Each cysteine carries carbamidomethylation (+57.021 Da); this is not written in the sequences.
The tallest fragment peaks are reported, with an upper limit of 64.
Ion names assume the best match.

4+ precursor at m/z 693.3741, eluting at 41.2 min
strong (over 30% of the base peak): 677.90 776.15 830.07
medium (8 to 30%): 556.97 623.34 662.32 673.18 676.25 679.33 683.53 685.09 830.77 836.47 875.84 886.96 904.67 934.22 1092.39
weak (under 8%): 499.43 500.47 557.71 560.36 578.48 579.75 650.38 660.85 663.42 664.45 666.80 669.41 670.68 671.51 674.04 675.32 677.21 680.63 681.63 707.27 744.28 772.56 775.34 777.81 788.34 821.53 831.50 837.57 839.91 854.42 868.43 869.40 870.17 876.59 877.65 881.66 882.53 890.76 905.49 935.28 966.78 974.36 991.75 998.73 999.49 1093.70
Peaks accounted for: y7 at 836.47; y8 +Y at 999.49; y9^2+ +L at 556.97; y13^2+ at 776.15; y16^2+ +STK at 934.22; y16^3+ at 623.34; b5 at 662.32; b6 +L at 775.34; b7 +E at 904.67; b9 +ST at 1092.39; b14^2+ at 830.07; b15^2+ +L at 886.96; b5 M+1 at 663.42; y7 M+1 at 837.57; b7 M+1 at 905.49
Assignment: RIQTYLESTKPIIDLYEEM[Oxidation]GKVK [firm, 99%]
Formula: C124H204N30O39S; Error: +1.8 ppm; Matched intensity: 35%; Cleavages seen: 8 of 22; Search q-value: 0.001; Precursor neutral mass: 2769.467 Da; Stretches of unproven order: R1-Y5, S8-T9, P11-D14, E17-K23

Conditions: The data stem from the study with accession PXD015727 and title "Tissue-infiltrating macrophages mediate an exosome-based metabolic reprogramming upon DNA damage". Sample from Mus musculus. Experimental condition: run type: fraction series; material: bone marrow-derived macrophage conditioned medium; medium: serum-free medium; time: 24 hours culture; extract: SDS-PAGE gel slices, in-gel trypsin digest. Protease used: trypsin. Spectrometer: LTQ Orbitrap. Low-resolution MS/MS; allow 0.5 m/z on fragment masses.